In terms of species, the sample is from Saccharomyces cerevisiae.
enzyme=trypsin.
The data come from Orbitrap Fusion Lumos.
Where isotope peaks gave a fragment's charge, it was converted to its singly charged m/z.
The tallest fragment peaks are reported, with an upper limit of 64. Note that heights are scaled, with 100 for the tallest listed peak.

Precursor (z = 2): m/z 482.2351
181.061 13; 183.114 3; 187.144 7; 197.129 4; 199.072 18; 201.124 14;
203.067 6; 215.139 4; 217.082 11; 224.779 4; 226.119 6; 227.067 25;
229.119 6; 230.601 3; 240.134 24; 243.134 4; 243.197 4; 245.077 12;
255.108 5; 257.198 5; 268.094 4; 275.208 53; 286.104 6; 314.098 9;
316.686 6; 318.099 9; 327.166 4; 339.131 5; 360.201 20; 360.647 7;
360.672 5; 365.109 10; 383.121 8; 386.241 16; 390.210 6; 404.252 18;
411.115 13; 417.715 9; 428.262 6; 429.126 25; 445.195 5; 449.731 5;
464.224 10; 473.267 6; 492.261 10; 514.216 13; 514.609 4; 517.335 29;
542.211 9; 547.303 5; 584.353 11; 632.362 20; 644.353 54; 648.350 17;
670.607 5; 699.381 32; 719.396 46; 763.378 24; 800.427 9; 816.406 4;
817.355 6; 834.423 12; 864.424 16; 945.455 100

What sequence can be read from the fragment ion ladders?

For the precursor at m/z 482.2351 in charge state 2+, the neutral mass is 962.456 Da.

y ions: C-terminus first, starting mass water plus a proton (19.018):
y2 275.208: +256.190 = perhaps K + K
y3 404.252: +129.044 = E
y4 517.335: +113.083 = L/I
y5 632.362: +115.027 = D
y6 719.396: +87.034 = S
y7 834.423: +115.027 = D
Last y -> MH+ (whole peptide): 129.04 = E

b ions, from the N-terminus, starting at a proton (1.007):
b2 245.077: +244.070 = a gap that fits D + E, or M(+15.99) + P (order open)
b? 817.355: +572.278 = a gap of unknown composition
The last b ion falls 128.10 short of MH+ minus water, which corresponds to K

From b 817.355, y 275.208 and the neutral mass: 128.09 = K

Matched peptide: EDSDIEKK. Calculated mass: 962.456 Da. The masses do not tell L from I, so that choice is not read from the ladders.

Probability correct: 99%
Peak identities:
217.082	a2
227.067	b2-H2O
245.077	b2
257.198	y2-H2O
275.208	y2
314.098	b3-H2O
316.686	y5++
318.099	int(DSD)
360.201	y6++
386.241	y3-H2O
404.252	y3
417.715	y7++
429.126	b4-H2O
445.195	int(SDIE)
517.335	y4
542.211	b5-H2O
632.362	y5
719.396	y6
816.406	y7-H2O
817.355	b7
834.423	y7